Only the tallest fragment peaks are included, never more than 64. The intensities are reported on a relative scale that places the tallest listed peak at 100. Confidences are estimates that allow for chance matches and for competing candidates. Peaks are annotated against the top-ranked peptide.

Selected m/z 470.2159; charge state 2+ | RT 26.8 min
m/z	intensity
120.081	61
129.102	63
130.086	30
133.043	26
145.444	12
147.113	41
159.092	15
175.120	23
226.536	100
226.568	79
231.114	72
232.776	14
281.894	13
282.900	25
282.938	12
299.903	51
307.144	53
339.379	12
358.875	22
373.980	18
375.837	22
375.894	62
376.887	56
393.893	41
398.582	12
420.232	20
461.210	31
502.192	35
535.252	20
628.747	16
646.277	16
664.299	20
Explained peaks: 147.113 y1, 307.144 y2, 420.232 y3, 535.252 y4, 664.299 y5, 129.102 y1-18, 130.086 y1-17, 502.192 b4-18, 461.210 prec-18^2+, 120.081 imm(F), 133.043 imm(C(cam))
Possible sequences: {"QFEDLC[Carbamidomethyl]K": 0.99}
Mods: carbamidomethylation on C6; Calculated mass: 938.4168 Da; Precursor mass error: +0.5 ppm

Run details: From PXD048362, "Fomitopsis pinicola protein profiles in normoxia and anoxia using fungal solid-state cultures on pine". Sample origin: Fomitopsis pinicola. The proteins had been digested by trypsin. The spectra were recorded on Orbitrap Exploris 480.